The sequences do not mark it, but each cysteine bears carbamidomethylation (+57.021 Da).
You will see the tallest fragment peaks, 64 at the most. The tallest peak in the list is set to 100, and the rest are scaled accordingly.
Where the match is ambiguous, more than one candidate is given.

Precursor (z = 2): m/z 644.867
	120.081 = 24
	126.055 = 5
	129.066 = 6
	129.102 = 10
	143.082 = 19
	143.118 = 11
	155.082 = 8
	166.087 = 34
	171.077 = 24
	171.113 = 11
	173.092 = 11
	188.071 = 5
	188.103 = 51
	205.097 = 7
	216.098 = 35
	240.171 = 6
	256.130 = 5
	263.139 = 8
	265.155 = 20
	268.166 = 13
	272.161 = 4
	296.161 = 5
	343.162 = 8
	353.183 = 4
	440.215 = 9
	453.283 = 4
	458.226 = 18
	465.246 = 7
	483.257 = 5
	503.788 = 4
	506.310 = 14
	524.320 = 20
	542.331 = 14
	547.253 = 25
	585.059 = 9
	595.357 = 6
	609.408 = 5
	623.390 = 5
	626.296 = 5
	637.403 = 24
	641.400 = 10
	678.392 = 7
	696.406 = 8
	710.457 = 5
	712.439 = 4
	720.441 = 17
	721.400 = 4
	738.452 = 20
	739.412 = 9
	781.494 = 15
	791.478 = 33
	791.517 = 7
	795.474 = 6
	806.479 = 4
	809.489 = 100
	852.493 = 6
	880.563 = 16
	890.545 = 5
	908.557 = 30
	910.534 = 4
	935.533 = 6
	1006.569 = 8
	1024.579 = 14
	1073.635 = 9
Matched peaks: {"120.081": "immonium F", "166.087": "y1", "188.103": "a2", "216.098": "b2", "256.130": "internal TPG", "265.155": "y2", "268.166": "internal PGI", "272.161": "internal TAV", "465.246": "b5-H2O", "483.257": "b5", "503.788": "b10-H2O++", "524.320": "internal PGIKQ", "637.403": "internal PGIKQI", "721.400": "b7-H2O", "739.412": "b7", "806.479": "y7", "852.493": "b8", "935.533": "b9-H2O", "1006.569": "b10-H2O", "1024.579": "b10", "1073.635": "y10"}
Proposed peptides:
1. NTPGIKQITAVF	0.99
Calculated mass: 1287.7187 Da | Intensity explained: 36% | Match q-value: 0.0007 | Precursor neutral mass: 1287.719 Da | Residues the ladder does not order: N1-T2, P3-I5, K6-Q7, T9-A10

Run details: Sample species: Caenorhabditis elegans. Recorded for this sample: strain: syp-4::ha(ie29); gfp::cosa-1(meIs8); genotype: HA-tagged SYP-4, GFP-tagged COSA-1; material: meiotic nuclei from germline; time: young adult (48 hours after L1); medium: peptone-enriched nematode growth medium with E. coli OP50; treatment: bait: anti-HA antibody (SYP-4::HA); extract: anti-HA immunoprecipitation, in-gel digestion. Enzyme used for proteolysis: chymotrypsin.